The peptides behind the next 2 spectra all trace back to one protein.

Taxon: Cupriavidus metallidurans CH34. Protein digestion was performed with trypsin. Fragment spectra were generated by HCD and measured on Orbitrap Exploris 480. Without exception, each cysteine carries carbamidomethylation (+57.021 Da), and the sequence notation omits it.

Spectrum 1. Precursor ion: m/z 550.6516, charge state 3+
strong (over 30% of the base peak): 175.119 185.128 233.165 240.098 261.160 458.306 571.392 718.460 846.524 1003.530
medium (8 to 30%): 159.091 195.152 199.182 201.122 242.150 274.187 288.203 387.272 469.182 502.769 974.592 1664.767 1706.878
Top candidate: LFSSLQQQFLALVR
Confidence: confident
Fragment assignments:
175.119  y(1) +R
274.187  y(2) +V
387.272  y(3) +L
458.306  y(4) +A
571.392  y(5) +L
718.460  y(6) +F
846.524  y(7) +Q
261.160  b(2) +LF
233.165  a(2)
185.128  int LA
201.122  int SL
242.150  int LQ

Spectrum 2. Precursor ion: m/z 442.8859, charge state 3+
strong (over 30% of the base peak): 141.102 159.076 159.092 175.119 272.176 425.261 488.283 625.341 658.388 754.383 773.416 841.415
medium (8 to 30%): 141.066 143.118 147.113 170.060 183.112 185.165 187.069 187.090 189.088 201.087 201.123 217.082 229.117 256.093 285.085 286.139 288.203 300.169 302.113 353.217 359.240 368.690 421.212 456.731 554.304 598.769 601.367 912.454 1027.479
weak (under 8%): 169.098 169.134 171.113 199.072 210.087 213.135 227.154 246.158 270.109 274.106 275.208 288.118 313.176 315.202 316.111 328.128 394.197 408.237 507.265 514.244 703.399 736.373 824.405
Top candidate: LWDASEAEHIR
Confidence: confident
Fragment assignments:
175.119  y(1) +R
288.203  y(2) +I
425.261  y(3) +H
213.135  y(3)++
554.304  y(4) +E
625.341  y(5) +A
313.176  y(5)++
754.383  y(6) +E
841.415  y(7) +S
421.212  y(7)++
912.454  y(8) +A
456.731  y(8)++
1027.479  y(9) +D
514.244  y(9)++
300.169  b(2) +LW
408.237  y(3)-NH3
736.373  y(6)-H2O
368.690  y(6)-H2O++
598.769  y(10)-NH3++
272.176  a(2)
141.066  int AS-H2O
159.076  int AS
189.088  int SE-CO
199.072  int SE-H2O
201.087  int EA
217.082  int SE
270.109  int ASE-H2O
288.118  int ASE
302.113  int WD
159.092  immonium W

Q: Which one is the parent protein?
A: Luciferase-like monooxygenase (Rmet_5936, Q1LAN1).

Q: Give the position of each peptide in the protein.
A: LFSSLQQQFLALVR (240-253), LWDASEAEHIR (269-279).

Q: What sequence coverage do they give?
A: They account for 25 of the protein's 343 residues (7%).